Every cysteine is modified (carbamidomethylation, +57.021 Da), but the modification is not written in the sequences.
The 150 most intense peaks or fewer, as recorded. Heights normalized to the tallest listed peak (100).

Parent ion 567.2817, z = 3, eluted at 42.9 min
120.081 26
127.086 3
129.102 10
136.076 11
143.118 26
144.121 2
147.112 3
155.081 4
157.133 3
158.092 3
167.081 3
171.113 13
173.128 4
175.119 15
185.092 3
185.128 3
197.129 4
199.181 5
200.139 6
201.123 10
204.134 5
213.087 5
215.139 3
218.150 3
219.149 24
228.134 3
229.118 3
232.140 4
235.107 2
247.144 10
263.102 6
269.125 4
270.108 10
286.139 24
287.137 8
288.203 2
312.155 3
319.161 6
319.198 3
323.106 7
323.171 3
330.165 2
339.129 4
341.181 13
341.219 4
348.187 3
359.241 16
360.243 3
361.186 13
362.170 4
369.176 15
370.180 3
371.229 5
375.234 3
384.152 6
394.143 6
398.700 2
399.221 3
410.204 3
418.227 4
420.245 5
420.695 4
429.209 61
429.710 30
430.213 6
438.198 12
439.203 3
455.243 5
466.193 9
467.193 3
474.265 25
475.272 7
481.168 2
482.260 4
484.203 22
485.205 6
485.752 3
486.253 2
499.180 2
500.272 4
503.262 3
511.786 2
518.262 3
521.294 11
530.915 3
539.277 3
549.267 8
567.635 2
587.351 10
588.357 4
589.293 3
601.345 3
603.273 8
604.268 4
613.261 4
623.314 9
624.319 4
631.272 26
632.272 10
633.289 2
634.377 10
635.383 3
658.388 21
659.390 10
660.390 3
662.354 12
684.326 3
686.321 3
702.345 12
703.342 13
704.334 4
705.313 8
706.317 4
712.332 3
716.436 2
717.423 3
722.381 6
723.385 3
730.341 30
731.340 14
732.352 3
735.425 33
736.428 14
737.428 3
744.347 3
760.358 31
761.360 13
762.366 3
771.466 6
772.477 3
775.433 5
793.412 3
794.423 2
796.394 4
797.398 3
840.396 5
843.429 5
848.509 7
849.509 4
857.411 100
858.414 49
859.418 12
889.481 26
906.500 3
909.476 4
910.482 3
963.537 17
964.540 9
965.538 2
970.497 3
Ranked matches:
- PDGVDFVIPGNDDAIR [firm]
Formula: C74H114N20O26 | Calculated mass: 1698.8213 Da | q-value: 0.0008 | Precursor neutral mass: 1698.823 Da | Termini: one end was not made by the enzyme | Order not fixed by the main ion series: P1-D2
Fragment assignments: imm F at 120.08, internal-PG-CO at 127.09, internal-PG at 155.08, internal-AI-CO at 157.13, y1-NH3 at 158.09, y1 at 175.12, a2 at 185.09, internal-AI at 185.13, b2 at 213.09, internal-FV-CO at 219.15, internal-DF-CO at 235.11, internal-FV at 247.14, internal-DF at 263.10, internal-PGN at 269.13, b3 at 270.11, y2 at 288.20, a4 at 341.18, y3 at 359.24, y3 isotope at 360.24, internal-VDF at 362.17, b4 at 369.18, b4 isotope at 370.18, internal-PGND at 384.15, y8-NH3^2 at 420.70, y8^2 at 429.21, y8^2 isotope at 429.71, y8^2 2nd isotope at 430.21, b5-H2O at 466.19, b5-H2O isotope at 467.19, y4 at 474.27, y4 isotope at 475.27, b5 at 484.20, b5 isotope at 485.21, y9^2 at 485.75, y9^2 isotope at 486.25, internal-PGNDD at 499.18, y5 at 589.29, a6 at 603.27, b6-H2O at 613.26, b6 at 631.27, b6 isotope at 632.27, a7 at 702.35, y6 at 703.34, b7-H2O at 712.33, b7 at 730.34, b7 isotope at 731.34, y7 at 760.36, y7 isotope at 761.36, y7 2nd isotope at 762.37, b8 at 843.43, y8 at 857.41, y8 isotope at 858.41, y8 2nd isotope at 859.42, y9 at 970.50

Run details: Recorded for this sample: method: data-dependent acquisition. Digestion: trypsin. Fragmentation mode: HCD.